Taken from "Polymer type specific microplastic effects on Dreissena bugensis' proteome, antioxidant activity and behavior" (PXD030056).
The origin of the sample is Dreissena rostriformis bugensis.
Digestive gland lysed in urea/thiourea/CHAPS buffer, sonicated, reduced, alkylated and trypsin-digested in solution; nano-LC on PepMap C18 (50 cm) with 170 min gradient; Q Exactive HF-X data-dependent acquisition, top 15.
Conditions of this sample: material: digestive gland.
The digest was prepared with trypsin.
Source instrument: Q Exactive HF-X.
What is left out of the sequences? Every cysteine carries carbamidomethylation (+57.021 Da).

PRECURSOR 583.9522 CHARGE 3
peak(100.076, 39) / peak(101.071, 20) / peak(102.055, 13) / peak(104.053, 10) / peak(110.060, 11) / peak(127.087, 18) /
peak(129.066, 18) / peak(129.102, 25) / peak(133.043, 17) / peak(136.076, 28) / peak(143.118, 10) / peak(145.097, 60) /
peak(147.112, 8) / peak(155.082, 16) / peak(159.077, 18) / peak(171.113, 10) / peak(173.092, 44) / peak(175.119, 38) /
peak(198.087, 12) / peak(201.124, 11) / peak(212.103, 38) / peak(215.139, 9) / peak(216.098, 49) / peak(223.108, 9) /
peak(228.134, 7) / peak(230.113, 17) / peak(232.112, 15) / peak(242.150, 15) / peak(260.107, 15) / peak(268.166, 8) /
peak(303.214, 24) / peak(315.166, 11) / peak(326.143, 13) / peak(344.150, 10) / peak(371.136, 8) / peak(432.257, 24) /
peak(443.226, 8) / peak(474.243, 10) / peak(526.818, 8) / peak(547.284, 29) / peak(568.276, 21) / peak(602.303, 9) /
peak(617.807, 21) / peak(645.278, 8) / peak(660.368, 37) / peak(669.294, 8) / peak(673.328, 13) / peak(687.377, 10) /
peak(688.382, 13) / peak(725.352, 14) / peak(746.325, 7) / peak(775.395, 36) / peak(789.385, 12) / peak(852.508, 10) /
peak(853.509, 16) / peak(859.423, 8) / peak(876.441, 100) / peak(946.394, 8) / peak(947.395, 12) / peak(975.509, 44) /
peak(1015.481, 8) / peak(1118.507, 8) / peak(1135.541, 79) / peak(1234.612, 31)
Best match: ATGASQVCVTDIDEKR
How sure: 0.99
Mods: only the fixed ones
Calculated mass: 1748.8363 Da
Precursor mass error: -0.9 ppm
Bonds covered: 13 of 15
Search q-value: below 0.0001
Identified fragments: y1 (175.119), y2 (303.214), y3 (432.257), y4 (547.284), y5 (660.368), y6 (775.395), y7 (876.441), y8 (975.509), y9 (1135.541), y9^2 (568.276), y10 (1234.612), y10^2 (617.807), y12^2 (725.352), y14^2 (789.385), b2 (173.092), b3 (230.113), y7-NH3 (859.423), y9-NH3 (1118.507), y11-NH3^2 (673.328), b2-H2O (155.082), b3-H2O (212.103), a2 (145.097), internal GA (129.066), internal TG (159.077), internal SQ-H2O (198.087), internal VT (201.124), internal SQ (216.098), internal QV (228.134), internal VC-CO (232.112), internal VC (260.107), internal SQV (315.166), imm Q (101.071), imm E (102.055), imm C(cam) (133.043)